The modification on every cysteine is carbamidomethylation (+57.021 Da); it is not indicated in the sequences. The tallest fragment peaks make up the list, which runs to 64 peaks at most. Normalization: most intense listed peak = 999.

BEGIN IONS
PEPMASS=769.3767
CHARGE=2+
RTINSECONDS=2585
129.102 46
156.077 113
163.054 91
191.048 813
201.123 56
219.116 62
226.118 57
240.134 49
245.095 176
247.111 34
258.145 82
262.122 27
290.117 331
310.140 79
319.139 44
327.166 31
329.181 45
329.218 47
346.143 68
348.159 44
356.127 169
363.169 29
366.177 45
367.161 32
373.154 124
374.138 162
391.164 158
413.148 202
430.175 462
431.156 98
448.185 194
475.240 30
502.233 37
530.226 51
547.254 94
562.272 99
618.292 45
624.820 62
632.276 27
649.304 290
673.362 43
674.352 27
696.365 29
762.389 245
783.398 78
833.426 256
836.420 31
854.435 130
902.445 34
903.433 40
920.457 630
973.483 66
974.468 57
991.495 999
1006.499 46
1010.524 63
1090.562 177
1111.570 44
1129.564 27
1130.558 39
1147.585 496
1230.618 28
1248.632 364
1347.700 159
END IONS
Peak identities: 156.08 [y1] | 319.14 [y2] | 475.24 [y3] | 562.27 [y4] | 649.30 [y5] | 762.39 [y6] | 833.43 [y7] | 920.46 [y8] | 991.50 [y9] | 1090.56 [y10] | 1147.59 [y11] | 1248.63 [y12] | 624.82 [y12^2] | 1347.70 [y13] | 674.35 [y13^2] | 191.05 [b1] | 290.12 [b2] | 391.16 [b3] | 448.19 [b4] | 547.25 [b5] | 618.29 [b6] | 632.28 [y5-17] | 902.45 [y8-18] | 903.43 [y8-17] | 973.48 [y9-18] | 974.47 [y9-17] | 1129.56 [y11-18] | 1130.56 [y11-17] | 1230.62 [y12-18] | 226.12 [b2-64] | 327.17 [b3-64] | 373.15 [b3-18] | 430.18 [b4-18] | 163.05 [a1] | 262.12 [a2] | 363.17 [a3] | 201.12 [int. VT] | 240.13 [int. VTG-18] | 258.15 [int. VTG] | 329.18 [int. TGVA]
Best candidate: [Carbamyl]-M[Oxidation]VTGVASALSSRYH, probability 99%
Mods: carbamylation on the N-terminus and oxidation on M1; Elemental formula: C64H104N20O22S; Backbone bonds with an ion: 13 of 13; Protein match: Hemoglobin subunit gamma-2 (HBG2, P69892); Residues: 134-147; Protein's organism: Homo sapiens

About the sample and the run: Sample from Homo sapiens. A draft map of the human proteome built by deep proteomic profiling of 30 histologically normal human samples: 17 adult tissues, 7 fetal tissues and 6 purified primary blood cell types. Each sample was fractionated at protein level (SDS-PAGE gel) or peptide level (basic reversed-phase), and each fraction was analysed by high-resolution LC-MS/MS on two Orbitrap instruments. Experimental condition: clinical group: histologically normal; time: fetal; material: testis; extract: basic reversed-phase peptide fractionation; method: basic reversed-phase fractionation, LTQ Orbitrap Elite; fraction: 19. Fragmentation method: HCD.